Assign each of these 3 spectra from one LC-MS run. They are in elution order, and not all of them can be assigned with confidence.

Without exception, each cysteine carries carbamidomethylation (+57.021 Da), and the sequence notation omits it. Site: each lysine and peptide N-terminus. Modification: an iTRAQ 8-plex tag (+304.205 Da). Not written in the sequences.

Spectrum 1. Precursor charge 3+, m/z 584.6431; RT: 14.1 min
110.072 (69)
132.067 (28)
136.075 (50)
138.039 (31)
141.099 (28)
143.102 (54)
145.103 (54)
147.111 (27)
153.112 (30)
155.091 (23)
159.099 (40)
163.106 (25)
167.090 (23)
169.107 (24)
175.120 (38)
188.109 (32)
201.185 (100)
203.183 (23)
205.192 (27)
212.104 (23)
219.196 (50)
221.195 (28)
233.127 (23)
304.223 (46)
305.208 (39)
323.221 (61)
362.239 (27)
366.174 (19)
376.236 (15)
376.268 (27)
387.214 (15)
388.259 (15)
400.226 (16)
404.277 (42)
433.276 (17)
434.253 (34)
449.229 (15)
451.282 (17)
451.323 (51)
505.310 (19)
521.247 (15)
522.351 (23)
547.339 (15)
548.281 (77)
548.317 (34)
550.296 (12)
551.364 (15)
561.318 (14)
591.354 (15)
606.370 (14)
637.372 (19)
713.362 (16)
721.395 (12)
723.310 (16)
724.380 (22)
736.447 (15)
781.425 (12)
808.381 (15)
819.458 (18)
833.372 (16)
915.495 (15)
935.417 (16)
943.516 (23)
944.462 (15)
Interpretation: no reliable match

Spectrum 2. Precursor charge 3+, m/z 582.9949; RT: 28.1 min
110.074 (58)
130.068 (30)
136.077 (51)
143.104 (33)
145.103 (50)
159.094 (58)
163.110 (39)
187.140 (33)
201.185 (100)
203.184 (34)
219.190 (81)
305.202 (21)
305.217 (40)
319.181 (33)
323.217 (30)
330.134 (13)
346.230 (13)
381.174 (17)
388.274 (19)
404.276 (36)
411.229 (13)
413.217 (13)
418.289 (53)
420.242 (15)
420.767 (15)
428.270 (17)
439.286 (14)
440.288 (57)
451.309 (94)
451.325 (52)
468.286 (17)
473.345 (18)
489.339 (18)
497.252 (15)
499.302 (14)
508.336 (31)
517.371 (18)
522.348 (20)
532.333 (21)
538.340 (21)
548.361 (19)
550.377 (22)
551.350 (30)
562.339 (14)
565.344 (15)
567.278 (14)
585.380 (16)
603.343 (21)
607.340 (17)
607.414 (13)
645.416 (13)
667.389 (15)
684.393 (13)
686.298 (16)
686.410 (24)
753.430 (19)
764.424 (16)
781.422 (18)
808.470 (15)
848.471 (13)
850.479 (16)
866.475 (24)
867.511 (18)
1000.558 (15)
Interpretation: no confident match

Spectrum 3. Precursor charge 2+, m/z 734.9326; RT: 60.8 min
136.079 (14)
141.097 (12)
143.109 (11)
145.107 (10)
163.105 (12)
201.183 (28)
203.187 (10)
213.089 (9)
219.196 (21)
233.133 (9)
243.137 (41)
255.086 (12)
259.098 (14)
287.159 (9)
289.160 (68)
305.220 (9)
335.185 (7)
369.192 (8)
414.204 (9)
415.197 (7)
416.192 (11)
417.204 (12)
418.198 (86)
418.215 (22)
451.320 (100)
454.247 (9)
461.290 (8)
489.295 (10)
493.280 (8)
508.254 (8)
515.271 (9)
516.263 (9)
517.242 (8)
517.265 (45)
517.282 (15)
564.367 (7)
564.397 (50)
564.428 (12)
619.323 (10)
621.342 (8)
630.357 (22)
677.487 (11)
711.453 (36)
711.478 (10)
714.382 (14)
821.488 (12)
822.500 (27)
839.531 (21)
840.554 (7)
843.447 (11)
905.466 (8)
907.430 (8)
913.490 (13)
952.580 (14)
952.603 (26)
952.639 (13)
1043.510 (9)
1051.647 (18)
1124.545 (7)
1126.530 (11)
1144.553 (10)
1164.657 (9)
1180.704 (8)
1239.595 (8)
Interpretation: unknown

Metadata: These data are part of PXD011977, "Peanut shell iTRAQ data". Material from Arachis hypogaea was analysed. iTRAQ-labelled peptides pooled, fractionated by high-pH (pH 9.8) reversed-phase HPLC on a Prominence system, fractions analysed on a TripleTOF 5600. Sample conditions: run type: fraction series; material: shell; extract: high-pH reversed-phase peptide fraction; itraq channels: mixed treatment conditions. Enzymatic digestion was performed using trypsin. Spectra were acquired on TripleTOF 5600.